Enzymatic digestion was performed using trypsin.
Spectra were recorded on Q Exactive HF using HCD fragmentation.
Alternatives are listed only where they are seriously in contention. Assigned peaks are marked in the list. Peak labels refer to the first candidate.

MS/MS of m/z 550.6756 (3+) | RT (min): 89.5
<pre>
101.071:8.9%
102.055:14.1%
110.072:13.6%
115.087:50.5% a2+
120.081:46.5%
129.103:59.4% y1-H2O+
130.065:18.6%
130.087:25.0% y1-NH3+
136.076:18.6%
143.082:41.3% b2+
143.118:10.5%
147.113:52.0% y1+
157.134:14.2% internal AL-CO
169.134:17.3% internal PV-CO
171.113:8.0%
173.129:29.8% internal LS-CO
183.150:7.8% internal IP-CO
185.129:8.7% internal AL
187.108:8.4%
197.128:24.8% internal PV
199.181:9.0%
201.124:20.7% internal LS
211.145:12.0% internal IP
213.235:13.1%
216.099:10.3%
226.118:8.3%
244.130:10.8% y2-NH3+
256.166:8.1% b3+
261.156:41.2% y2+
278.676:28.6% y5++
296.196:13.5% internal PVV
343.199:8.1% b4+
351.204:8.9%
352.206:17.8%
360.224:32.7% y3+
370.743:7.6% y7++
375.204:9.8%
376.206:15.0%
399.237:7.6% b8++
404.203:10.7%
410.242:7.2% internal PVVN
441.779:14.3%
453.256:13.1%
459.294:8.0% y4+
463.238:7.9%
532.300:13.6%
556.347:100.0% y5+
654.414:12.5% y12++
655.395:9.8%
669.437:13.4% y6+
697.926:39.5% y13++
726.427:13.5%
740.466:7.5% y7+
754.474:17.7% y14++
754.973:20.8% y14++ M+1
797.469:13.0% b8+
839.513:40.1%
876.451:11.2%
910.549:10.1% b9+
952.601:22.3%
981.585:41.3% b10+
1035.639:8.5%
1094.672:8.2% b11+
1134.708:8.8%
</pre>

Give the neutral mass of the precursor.
It comes to 1649.005 Da, via (m/z − 1.00728) × 3.

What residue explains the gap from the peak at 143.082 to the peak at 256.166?
The match is leucine or isoleucine (L/I): gap 113.084, residue mass 113.084.

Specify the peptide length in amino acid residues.
16 residues long.

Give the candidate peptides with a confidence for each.
AALSALRNLAIPVVNK
Conf.: very high, 99%
Not ruled out: none in contention

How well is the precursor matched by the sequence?
Error +3.7 ppm vs. calculated m/z 550.6736.

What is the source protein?
Rap1 GTPase-GDP dissociation stimulator 1 (Rap1gds1, E9Q912), residues 380 to 395 (other genes whose proteins hold it: 1).

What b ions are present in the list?
b2, b3, b4, b8, b9, b10 and b11.

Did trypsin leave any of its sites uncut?
Count: 1. Location: after R7.